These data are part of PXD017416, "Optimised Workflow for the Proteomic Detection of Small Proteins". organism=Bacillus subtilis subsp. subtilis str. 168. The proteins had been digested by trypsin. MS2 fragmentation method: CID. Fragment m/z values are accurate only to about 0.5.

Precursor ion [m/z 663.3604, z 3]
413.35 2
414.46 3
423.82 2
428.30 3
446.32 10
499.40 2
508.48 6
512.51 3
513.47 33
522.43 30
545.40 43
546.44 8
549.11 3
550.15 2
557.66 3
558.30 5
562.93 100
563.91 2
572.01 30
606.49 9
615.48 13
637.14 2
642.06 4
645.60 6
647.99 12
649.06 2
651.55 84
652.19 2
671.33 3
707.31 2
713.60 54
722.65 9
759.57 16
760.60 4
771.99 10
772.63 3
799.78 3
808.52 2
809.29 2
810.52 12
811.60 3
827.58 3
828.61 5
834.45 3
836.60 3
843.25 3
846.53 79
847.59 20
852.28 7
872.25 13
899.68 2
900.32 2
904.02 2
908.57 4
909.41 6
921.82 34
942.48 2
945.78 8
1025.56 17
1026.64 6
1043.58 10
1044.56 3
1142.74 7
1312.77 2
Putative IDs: {"[Carbamyl]-EISNALRDTVSTIVEAVK": 0.85, "something else": 0.15}
Mods: carbamylation on the N-terminus | Protein: Cell shape-determining protein MreB (mreB, Q01465) | Taxon: Bacillus subtilis | Residues whose order the peaks leave open: I2-S3, N4-A5, R7-D8, T12-I13
Fragment matches: 562.93 is b10-H2O 2+; 846.53 is y8; 713.60 is b13-H2O 2+; 545.40 is y5; 921.82 is b17 2+; 513.47 is b9-H2O 2+; 522.43 is b9 2+; 572.01 is b10 2+; 847.59 is y8 13C; 1025.56 is b9-H2O; 759.57 is y7; 872.25 is b16 2+; 615.48 is b11 2+; 810.52 is b7-NH3; 771.99 is b14 2+; 446.32 is y4; 1043.58 is b9; 606.49 is b11-H2O 2+ or y17 3+; 722.65 is b13 2+; 546.44 is y5 13C; 1142.74 is b10; 1026.64 is b9-H2O 13C; 558.30 is b5; 760.60 is y7 13C; 908.57 is y17 2+; 811.60 is b7-NH3 13C; 1044.56 is b9 13C; 836.60 is b15 2+; 428.30 is y4-H2O; 671.33 is b6; 942.48 is b8; 423.82 is y8 2+; 808.52 is y15 2+